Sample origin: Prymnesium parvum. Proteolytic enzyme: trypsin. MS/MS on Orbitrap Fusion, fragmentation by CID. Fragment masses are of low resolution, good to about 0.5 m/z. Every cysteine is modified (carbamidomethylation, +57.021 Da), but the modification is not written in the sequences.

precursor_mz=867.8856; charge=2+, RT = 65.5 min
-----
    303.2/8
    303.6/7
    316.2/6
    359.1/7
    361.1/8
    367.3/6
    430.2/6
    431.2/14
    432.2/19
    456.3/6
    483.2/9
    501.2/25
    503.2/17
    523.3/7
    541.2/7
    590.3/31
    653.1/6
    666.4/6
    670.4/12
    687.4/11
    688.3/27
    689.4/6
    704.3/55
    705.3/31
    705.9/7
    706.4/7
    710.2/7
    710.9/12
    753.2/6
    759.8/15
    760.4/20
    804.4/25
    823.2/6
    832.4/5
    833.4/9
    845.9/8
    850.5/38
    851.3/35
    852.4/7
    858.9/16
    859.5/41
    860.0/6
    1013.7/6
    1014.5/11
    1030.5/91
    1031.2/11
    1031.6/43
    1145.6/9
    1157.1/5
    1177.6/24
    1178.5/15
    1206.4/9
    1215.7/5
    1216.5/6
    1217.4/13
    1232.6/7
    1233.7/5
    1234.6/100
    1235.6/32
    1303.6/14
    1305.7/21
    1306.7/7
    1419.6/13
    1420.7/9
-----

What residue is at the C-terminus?
The residue is arginine (R).

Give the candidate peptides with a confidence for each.
SEVNAGFYYNSAEQR
Est. probability: 99%

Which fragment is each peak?
303.2 -> y2, 316.2 -> b3, 430.2 -> b4, 432.2 -> y3, 483.2 -> b5-H2O, 501.2 -> b5, 503.2 -> y4, 541.2 -> b6-NH3, 590.3 -> y5, 687.4 -> b7-H2O or y6-NH3, 688.3 -> b7-NH3, 689.4 -> b7-NH3 M+1, 704.3 -> y6, 759.8 -> y13 2+, 858.9 -> prec-H2O 2+, 1014.5 -> b9-NH3, 1030.5 -> y8, 1145.6 -> b10, 1177.6 -> y9, 1178.5 -> y9 M+1, 1215.7 -> b11-NH3, 1216.5 -> y10-H2O, 1232.6 -> b11, 1233.7 -> b11 M+1, 1234.6 -> y10, 1235.6 -> y10 M+1, 1303.6 -> b12, 1305.7 -> y11, 1306.7 -> y11 M+1, 1419.6 -> y12, 1420.7 -> y12 M+1

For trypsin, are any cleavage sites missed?
The peptide contains none.

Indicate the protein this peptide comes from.
T-complex protein 1 subunit zeta (AB1Y20_017140, A0AB34I864), residues 245 to 259.